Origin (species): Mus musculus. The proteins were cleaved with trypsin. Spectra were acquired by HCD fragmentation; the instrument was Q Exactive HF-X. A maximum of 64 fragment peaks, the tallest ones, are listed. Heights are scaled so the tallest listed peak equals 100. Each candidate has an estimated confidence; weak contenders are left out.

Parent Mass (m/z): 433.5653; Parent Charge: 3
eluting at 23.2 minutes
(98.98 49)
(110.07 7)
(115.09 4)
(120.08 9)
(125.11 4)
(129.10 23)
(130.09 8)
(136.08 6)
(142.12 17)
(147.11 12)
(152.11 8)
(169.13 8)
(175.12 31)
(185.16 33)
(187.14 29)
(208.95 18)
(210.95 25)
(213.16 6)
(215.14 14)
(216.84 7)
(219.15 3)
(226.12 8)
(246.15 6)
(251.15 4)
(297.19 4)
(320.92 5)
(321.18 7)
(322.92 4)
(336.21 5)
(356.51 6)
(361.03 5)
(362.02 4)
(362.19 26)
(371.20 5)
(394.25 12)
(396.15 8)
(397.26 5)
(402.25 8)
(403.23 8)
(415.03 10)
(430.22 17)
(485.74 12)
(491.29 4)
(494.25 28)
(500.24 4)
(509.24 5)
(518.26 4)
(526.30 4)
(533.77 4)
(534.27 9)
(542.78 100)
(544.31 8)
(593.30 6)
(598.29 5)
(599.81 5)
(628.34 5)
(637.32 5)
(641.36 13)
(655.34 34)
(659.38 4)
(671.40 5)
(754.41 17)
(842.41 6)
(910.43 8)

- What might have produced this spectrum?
  LTPQGQRDLDR (confidence 0.99)

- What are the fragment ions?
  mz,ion
175.12,y1
187.14,a2
215.14,b2
362.19,y9^3
403.23,y3
430.22,y7^2
485.74,y8-NH3^2
494.25,y8^2
500.24,y4-H2O
533.77,y9-H2O^2
534.27,y9-NH3^2
542.78,y9^2
593.30,y10^2
842.41,y7-NH3